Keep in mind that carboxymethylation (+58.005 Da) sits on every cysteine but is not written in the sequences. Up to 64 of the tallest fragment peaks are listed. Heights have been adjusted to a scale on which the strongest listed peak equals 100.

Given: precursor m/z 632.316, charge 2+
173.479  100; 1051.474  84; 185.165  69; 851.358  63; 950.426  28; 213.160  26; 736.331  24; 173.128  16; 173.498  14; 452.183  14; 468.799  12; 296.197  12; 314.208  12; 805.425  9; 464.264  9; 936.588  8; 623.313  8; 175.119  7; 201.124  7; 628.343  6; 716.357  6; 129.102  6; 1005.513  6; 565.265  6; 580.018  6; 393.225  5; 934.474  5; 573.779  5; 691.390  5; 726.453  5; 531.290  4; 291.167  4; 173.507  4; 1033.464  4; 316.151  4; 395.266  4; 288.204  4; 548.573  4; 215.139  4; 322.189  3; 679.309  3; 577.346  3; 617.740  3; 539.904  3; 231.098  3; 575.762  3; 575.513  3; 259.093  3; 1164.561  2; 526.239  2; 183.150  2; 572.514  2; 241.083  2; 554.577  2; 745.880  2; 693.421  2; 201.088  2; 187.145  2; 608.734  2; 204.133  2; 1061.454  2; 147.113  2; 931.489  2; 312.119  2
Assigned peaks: y(1) (147.113); y(2) (204.133); y(3) (291.167); y(4) (452.183); y(5) (565.265); y(6) (679.309); y(7) (736.331); y(8) (851.358); y(9) (950.426); y(10) (1051.474); y(10)²⁺ (526.239); y(11) (1164.561); b(2) (213.160); b(3) (314.208); y(1)-H2O (129.102); y(10)-H2O (1033.464); y(11)-H2O²⁺ (573.779); b(3)-H2O (296.197); b(4)-H2O (395.266); a(2) (185.165); precursor-H2O²⁺ (623.313); internal TV-CO (173.128); internal IT-CO (187.145); internal TV (201.124); internal IT (215.139); internal TVD (316.151)
Rank 1: VITVDGNICSGK (99%)
Modifications: only the fixed ones
Chemical formula: C52H90N14O20S
Matched intensity: 61%
Backbone bonds with an ion: 11 of 11
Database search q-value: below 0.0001
Stretches of unproven order: none
Likely co-fragmented peptide: EEAENNLAAFR, 2+, precursor 632.30. Ions: y(1) (175.119); b(2) (259.093); y(2) (322.189); y(3) (393.225); y(4) (464.264); y(5) (577.346); y(6) (691.390); y(8) (934.474); y(9) (1005.513)

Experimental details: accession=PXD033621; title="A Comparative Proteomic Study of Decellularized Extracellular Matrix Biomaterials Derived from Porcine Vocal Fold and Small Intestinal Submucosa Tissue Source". The sample under study is from Sus scrofa. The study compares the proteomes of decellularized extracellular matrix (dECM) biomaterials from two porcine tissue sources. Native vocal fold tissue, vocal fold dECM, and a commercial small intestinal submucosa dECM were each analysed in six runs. Protease for the digest: trypsin. Analysis was carried out on Orbitrap Fusion.